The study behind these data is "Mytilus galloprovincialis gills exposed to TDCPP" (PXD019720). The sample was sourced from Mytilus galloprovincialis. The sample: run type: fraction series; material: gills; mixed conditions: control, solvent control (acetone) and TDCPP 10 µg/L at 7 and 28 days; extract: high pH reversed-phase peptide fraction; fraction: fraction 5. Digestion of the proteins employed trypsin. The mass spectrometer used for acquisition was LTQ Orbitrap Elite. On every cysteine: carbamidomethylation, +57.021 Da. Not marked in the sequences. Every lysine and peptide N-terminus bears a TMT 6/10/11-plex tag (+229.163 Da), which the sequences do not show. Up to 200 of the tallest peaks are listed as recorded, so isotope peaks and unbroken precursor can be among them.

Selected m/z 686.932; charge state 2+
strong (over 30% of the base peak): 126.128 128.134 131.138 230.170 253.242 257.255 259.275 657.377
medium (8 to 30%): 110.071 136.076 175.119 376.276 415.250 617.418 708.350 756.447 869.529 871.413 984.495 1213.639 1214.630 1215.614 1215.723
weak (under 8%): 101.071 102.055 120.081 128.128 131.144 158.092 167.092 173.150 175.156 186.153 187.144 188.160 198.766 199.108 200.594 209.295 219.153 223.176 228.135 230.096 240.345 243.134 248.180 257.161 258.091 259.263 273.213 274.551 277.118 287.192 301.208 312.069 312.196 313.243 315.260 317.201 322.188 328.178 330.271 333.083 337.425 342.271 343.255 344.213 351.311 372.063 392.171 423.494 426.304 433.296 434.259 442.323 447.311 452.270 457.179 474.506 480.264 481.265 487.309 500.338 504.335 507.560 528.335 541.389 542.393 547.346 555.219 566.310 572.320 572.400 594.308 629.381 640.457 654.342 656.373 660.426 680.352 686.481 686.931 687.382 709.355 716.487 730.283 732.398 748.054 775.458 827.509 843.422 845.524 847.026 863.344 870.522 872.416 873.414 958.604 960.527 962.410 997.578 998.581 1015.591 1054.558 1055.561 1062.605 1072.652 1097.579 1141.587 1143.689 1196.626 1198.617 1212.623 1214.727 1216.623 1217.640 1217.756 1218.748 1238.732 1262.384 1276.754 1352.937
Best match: ANLEVLQK, high
Formula: C56[13C]8H111N13[15N]2O17
Theoretical neutral mass: 1371.8491 Da
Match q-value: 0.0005
Organism: Mytilus galloprovincialis
Measured neutral mass: 1371.849 Da
Fragment matches: y1+ = 376.276 | y2+ = 504.335 | y3+ = 617.418 | y4+ = 716.487 | y5+ = 845.524 | y7+ = 1072.652 | b1+ = 301.208 | b2+ = 415.250 | b3+ = 528.335 | b4+ = 657.377 | b5+ = 756.447 | b6+ = 869.529 | y2-NH3+ = 487.309 | a1+ = 273.213 | a3+ = 500.338 | a4+ = 629.381 | prec++ = 686.931 | imm(Q) = 101.071 | imm(E) = 102.055 | whole tag = 230.170 | reporter = 126.128 | reporter = 128.128 | reporter = 128.134 | reporter = 131.138 | reporter = 131.144
Probable second peptide in the scan: SYNNYLIVR (2+), giving y1+ = 175.119 | b2+ = 480.264 | b3+ = 594.308 | b4+ = 708.350 | b5+ = 871.413 | b6+ = 984.495 | b7+ = 1097.579